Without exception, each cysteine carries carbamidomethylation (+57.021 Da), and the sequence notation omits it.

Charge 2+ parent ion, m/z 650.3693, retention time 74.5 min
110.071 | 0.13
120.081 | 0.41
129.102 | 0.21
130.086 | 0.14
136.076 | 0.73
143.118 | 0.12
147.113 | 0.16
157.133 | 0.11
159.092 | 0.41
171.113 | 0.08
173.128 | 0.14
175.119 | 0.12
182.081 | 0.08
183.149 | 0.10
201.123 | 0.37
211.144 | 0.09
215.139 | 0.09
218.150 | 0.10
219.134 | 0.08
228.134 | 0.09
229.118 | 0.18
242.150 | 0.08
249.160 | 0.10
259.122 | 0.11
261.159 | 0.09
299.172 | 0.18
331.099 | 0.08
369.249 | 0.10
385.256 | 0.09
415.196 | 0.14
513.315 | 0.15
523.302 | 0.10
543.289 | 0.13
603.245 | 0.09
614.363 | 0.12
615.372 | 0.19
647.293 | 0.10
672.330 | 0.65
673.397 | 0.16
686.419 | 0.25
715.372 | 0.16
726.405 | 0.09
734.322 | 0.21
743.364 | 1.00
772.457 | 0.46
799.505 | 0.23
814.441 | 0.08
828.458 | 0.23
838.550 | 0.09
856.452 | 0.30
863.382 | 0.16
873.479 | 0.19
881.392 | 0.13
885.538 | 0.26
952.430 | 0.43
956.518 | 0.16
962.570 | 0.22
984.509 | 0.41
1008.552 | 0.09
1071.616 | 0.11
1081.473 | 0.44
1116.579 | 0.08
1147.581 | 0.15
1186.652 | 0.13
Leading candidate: IDWLVEQGIVK
Estimated confidence: 0.99
Calculated monoisotopic mass: 1298.7234 Da; Mass error: +0.5 ppm; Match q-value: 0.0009; Neutral mass: 1298.724 Da
Assignments:
129.102 → y1-H2O
130.086 → y1-NH3
147.113 → y1
159.092 → immonium W
201.123 → a2
229.118 → b2
415.196 → b3
673.397 → y6
772.457 → y7
885.538 → y8
1071.616 → y9
1186.652 → y10
Further peaks fit a co-eluting peptide: RGDTLEALQYLANLAVAK (3+), giving y2 218.150, b5 543.289, b6 672.330, y7 686.419, b7 743.364, y8 799.505, b8 856.452, y9 962.570, b9 984.509, b10 1147.581

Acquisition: The digesting enzyme was trypsin. Acquisition instrument: Orbitrap Exploris 480.